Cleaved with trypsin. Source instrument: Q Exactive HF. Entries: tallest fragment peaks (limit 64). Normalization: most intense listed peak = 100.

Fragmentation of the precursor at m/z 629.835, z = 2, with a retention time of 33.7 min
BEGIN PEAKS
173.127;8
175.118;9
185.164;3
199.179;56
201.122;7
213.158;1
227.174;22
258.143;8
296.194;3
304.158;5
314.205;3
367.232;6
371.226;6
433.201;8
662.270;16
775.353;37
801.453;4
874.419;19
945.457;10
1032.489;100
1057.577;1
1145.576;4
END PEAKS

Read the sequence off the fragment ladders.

The precursor's neutral mass is 1257.655 Da, given m/z 629.835 and charge 2+.

In the y series, reading runs from the C-terminus and begins at water plus a proton (19.018):
y1 175.118: +156.100 = R
y2 304.158: +129.040 = a mass that would fit E
y3 433.201: +129.043 = E
y5 662.270: +229.069 = a gap consistent with D + N
y6 775.353: +113.083 = L/I
y7 874.419: +99.066 = V
y8 945.457: +71.038 = A
y9 1032.489: +87.032 = S
y10 1145.576: +113.087 = L/I
Step from the final y ion to the whole peptide (MH+): 113.09 = L/I

b series (read from the N-terminus; start 1.007, a proton):
b2 227.174: +226.167 = a mass that would fit L/I + L/I
b3 314.205: +87.031 = S

What the steps support is LLSAVL[229.069]E[129.040]R; they leave the rest open. I and L are not distinguished.

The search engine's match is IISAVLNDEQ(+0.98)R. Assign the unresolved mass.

ND accounts for the 229.069 gap (calc. 229.070).
Q(+0.98) accounts for the 129.040 gap (calc. 129.043).
Its calculated mass is 1257.656 Da, and the precursor gives 1257.655.

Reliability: firm, 99%
Identified fragments:
y9: 1032.489
a2: 199.179
y6: 775.353
b2: 227.174
y7: 874.419
y5: 662.270
y8: 945.457
y1: 175.118
y3: 433.201
int(SAV): 258.143
int(IS-CO): 173.127
int(IS): 201.122
int(ISAV): 371.226
b4-H2O: 367.232
y2: 304.158
y10: 1145.576
b3: 314.205
int(VL-CO): 185.164
b3-H2O: 296.194
int(VL): 213.158